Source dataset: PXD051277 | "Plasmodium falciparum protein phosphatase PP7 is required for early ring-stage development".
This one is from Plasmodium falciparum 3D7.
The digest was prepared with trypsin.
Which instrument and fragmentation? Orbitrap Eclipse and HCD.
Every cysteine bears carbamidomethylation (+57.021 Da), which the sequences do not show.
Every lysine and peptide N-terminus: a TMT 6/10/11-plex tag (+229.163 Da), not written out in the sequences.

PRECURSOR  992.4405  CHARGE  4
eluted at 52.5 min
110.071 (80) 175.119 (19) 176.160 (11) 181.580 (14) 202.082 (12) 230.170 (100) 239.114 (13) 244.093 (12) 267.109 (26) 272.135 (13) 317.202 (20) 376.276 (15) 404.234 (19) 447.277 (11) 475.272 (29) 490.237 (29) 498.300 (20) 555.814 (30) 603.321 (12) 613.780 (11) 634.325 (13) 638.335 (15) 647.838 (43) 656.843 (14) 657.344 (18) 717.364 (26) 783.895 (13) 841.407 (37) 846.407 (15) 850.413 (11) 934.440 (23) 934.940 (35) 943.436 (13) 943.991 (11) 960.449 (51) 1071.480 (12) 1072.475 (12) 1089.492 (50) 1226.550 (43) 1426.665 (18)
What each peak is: y(1) +R 175.119; y(4) +SNN 490.237; y(5) +I 603.321; y(6) +N 717.364; y(7) +E 846.407; y(8) +N 960.449; y(9) +E 1089.492; y(10) +H 1226.550; y(10)²⁺ 613.780; y(12) +SI 1426.665; b(1) +S 317.202; b(2) +S 404.234; b(3) +A 475.272; b(4) +Y 638.335; b(5)²⁺ +K 498.300; b(6)²⁺ +D 555.814; y(2)-NH3 272.135; y(9)-H2O 1071.480; y(9)-NH3 1072.475; b(8)-H3PO4²⁺ 647.838; b(11)-H3PO4²⁺ 783.895; b(12)-H3PO4²⁺ 841.407; b(14)-H3PO4²⁺ 934.440; a(3) 447.277; internal NS 202.082; internal HE-CO 239.114; internal EN 244.093; internal HE 267.109; Imm-H 110.071; intact tag 230.170; b(14)-H3PO4²⁺ isotope 934.940
Candidate sequences:
1) SSAYKDS[+79.9663]DTGNDADNM[+15.9949]NSLSIHENENISNNR (55%)
2) SSAYKDSDT[+79.9663]GNDADNM[+15.9949]NSLSIHENENISNNR (35%)
3) SSAYKDSDTGNDADNM[+15.9949]NS[+79.9663]LSIHENENISNNR (10%)
From protein: Multidrug resistance protein 1 (PF3D7_0523000, Q7K6A5)
Location: 714-744
Organism: Plasmodium falciparum